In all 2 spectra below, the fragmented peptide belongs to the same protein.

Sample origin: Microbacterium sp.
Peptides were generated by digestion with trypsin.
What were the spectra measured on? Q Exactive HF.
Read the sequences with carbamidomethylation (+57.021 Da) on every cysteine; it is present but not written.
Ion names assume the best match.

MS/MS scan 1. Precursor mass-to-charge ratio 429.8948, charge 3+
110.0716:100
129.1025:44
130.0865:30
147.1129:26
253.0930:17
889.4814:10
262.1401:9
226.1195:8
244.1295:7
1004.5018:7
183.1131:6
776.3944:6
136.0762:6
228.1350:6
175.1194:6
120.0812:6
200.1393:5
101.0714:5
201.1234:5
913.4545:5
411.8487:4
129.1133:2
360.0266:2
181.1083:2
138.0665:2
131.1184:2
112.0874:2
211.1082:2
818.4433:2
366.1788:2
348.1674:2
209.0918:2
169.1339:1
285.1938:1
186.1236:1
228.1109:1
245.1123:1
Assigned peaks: y1 +K at 147.1129, y2 +D at 262.1401, b2 +HD at 253.0930, b3 +I at 366.1788, b7 at 913.4545, y1-H2O at 129.1025, y1-NH3 at 130.0865, y2-H2O at 244.1295, y2-NH3 at 245.1123, b3-H2O at 348.1674, Imm-H at 110.0716, Imm-R-NH3 at 112.0874, Imm-R at 129.1133, Imm-Y at 136.0762
Potential peptides:
- HDIYREVIDK | 99%

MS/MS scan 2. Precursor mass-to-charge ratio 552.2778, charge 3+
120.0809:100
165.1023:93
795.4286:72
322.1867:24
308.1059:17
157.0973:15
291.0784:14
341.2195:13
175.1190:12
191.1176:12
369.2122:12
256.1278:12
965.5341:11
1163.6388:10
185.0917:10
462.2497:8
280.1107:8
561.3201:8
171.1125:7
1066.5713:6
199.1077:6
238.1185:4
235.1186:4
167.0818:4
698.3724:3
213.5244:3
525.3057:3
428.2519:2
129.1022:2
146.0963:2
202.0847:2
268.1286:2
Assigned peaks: y1 +R at 175.1190, y4 +GMV at 462.2497, y5 +V at 561.3201, y6 +H at 698.3724, y7 +P at 795.4286, y9 +GL at 965.5341, y10 +T at 1066.5713, y11 +P at 1163.6388, b2 +FC at 308.1059, a2 at 280.1107, int VG-CO at 129.1022, int VG at 157.0973, int PS-H2O at 167.0818, int GL at 171.1125, int PS at 185.0917, int PT at 199.1077, int PH at 235.1186, int PTG-H2O at 238.1185, int PTG at 256.1278, int PTGL at 369.2122, Imm-F at 120.0809
Potential peptides:
- FCPSPTGLPHVGMVR | 99%

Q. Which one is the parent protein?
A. Glutamate--tRNA ligase (gltX, A0A4Y4B246, Microbacterium maritypicum).

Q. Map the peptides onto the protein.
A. FCPSPTGLPHVGMVR (20-34), HDIYREVIDK (100-109).

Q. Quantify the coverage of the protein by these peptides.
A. 5% (25 of 501 residues).